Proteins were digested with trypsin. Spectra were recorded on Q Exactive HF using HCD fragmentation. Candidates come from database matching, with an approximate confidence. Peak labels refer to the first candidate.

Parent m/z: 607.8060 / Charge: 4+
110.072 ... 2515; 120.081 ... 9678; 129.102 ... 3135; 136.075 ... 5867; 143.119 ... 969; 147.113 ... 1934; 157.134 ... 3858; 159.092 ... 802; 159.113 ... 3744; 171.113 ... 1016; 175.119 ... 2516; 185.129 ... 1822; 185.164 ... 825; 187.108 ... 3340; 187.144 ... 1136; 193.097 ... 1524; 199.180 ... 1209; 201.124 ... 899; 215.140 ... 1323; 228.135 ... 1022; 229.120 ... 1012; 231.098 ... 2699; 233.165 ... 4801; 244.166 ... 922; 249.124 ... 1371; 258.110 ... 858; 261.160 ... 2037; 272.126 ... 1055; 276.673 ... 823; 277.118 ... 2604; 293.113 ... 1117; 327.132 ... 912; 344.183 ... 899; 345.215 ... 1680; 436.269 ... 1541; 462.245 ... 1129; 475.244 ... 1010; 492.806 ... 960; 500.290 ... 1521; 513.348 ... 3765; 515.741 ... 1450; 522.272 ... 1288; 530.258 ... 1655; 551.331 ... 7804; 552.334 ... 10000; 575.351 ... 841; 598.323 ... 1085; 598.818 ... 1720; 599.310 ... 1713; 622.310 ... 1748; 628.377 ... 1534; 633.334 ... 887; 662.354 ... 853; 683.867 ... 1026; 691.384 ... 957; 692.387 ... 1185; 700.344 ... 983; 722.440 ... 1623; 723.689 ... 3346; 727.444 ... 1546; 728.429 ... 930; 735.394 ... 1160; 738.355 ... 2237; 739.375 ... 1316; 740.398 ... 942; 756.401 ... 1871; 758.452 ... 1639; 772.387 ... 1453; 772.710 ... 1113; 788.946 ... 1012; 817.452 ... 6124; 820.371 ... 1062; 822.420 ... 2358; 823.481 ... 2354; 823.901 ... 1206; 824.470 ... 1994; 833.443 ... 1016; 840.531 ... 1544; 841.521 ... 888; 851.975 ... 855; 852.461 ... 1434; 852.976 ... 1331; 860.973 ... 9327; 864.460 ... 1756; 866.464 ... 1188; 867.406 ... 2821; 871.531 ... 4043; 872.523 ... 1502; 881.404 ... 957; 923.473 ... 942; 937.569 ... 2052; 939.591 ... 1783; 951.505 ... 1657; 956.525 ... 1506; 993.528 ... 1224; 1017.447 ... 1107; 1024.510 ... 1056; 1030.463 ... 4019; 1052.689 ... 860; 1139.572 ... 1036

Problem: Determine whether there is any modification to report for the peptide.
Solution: No, there is none to report.

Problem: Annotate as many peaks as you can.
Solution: 110.072 -> immonium H, 120.081 -> immonium F, 136.075 -> immonium Y, 175.119 -> y1, 233.165 -> a2, 261.160 -> b2, 462.245 -> y7++, 475.244 -> y3, 622.310 -> y4, 735.394 -> y5, 772.387 -> y20+++, 822.420 -> y6, 823.901 -> y14++, 923.473 -> y7, 1024.510 -> y8

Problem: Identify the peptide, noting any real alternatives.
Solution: LFAEAIHHAGELDTTSLFHYR [99%]

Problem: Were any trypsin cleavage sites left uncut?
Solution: Count: 0.